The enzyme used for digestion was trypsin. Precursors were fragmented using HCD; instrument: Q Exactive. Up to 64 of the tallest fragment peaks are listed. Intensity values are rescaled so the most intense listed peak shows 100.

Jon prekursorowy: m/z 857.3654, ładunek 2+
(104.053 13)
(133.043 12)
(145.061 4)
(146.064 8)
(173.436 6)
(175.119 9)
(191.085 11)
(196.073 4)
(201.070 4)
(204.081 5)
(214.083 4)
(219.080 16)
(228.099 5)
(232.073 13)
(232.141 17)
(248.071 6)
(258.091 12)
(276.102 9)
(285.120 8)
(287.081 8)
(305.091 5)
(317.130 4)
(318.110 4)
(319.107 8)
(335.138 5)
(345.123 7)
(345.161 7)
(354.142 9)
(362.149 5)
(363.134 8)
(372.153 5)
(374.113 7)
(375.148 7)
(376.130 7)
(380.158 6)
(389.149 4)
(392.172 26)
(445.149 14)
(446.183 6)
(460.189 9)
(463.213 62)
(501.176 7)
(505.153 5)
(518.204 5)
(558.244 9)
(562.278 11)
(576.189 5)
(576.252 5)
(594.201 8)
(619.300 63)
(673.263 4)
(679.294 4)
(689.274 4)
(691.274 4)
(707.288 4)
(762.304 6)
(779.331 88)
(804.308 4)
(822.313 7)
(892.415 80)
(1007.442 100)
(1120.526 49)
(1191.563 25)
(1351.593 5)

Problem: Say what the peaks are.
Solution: 104.053 (immonium M) | 133.043 (immonium C(cam)) | 145.061 (SG internal) | 175.119 (y1+) | 191.085 (a2+) | 201.070 (b2-H2O+) | 204.081 (C(+57.02)A-CO internal) | 219.080 (b2+) | 232.073 (C(+57.02)A internal) | 232.141 (y2+) | 248.071 (SC(+57.02) internal) | 258.091 (b3-H2O+) | 276.102 (b3+) | 287.081 (GSC(+57.02)-H2O internal) | 305.091 (GSC(+57.02) internal) | 317.130 (C(+57.02)GV internal) | 319.107 (SC(+57.02)A internal) | 335.138 (a4+) | 345.123 (b4-H2O+) | 345.161 (C(+57.02)AL internal) | 363.134 (b4+) | 375.148 (y3-NH3+) | 376.130 (GSC(+57.02)A internal) | 389.149 (DLC(+57.02) internal) | 392.172 (y3+) | 446.183 (y4-NH3+) | 460.189 (C(+57.02)ALD internal) | 463.213 (y4+) | 505.153 (b5-H2O+) | 562.278 (y5+) | 576.189 (b6-H2O+) | 594.201 (b6+) | 619.300 (y6+) | 679.294 (a7+) | 689.274 (b7-H2O+) | 707.288 (b7+) | 762.304 (y7-NH3+) | 779.331 (y7+) | 804.308 (b8-H2O+) | 822.313 (b8+) | 892.415 (y8+) | 1007.442 (y9+) | 1120.526 (y10+) | 1191.563 (y11+) | 1351.593 (y12+)

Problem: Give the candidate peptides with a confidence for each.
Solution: MSGSC(+57.02)ALDLC(+57.02)GVAC(+57.02)GR (99%)

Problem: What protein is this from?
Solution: Inositol-phosphate phosphatase (VTC4, Q9M8S8), residues 192 to 207; number of other genes with the same peptide: 1.